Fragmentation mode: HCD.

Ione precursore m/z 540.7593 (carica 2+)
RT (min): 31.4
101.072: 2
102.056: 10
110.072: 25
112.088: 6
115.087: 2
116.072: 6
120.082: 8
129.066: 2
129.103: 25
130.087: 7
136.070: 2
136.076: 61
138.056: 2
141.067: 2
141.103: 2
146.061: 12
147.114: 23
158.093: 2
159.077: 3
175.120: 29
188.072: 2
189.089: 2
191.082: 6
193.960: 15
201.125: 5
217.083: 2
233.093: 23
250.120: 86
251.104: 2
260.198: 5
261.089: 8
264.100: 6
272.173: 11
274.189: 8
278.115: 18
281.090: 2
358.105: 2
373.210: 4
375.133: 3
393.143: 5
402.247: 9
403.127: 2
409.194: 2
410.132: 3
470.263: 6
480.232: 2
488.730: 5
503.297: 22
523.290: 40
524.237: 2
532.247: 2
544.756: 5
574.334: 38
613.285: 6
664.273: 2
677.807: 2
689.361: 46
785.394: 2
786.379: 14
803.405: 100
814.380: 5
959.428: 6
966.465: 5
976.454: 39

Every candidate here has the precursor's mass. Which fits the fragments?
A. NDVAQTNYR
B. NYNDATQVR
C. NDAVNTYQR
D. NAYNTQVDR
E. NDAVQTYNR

Candidate B, NYNDATQVR. Matched b and y ions per candidate: 2 for A, 9 for B, 2 for C, 2 for D and 2 for E.

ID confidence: 99%
Assigned peaks:
101.072 imm Q
112.088 imm R-17
136.076 imm Y
158.093 y1-17
175.120 y1
250.120 a2
261.089 b2-17
274.189 y2
278.115 b2
375.133 b3-17
393.143 internal YND
402.247 y3
503.297 y4
532.247 p-17(2+)
574.334 y5
689.361 y6
785.394 y7-18
786.379 y7-17
803.405 y7
966.465 y8